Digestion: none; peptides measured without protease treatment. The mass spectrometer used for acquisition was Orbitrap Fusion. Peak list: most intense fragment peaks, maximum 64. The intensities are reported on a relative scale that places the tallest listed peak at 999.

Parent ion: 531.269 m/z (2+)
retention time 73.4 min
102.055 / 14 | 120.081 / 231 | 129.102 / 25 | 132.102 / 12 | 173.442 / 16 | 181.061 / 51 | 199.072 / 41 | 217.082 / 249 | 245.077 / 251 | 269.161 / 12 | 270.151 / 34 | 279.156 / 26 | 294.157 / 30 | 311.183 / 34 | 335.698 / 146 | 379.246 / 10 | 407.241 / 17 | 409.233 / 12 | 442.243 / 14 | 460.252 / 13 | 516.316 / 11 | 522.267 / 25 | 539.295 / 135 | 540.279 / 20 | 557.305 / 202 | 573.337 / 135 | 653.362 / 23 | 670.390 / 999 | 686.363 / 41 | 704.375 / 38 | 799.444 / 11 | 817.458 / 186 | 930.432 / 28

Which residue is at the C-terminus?
Leucine or isoleucine (L/I)

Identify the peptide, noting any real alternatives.
DEFPGRLDI
How sure: firm, 99%
Not ruled out: -

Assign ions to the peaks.
102.06: E immonium | 120.08: F immonium | 132.10: y1 | 217.08: a2 | 245.08: b2 | 311.18: int PGR | 335.70: y6++ | 409.23: y7++ | 442.24: int GRLD | 516.32: y4 | 522.27: precursor-H2O++ | 539.30: int PGRLD | 573.34: y5 | 653.36: y6-NH3 | 670.39: y6 | 799.44: y7-H2O | 817.46: y7 | 930.43: b8

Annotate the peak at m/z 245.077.
The signal at m/z 245.077 corresponds to b2, namely the first 2 residues (DE), charge 1+.

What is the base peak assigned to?
m/z 670.390 is assigned as y6, that is, the last 6 residues (PGRLDI), charge 1+.

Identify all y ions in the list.
y1, y4, y5, y6 and y7.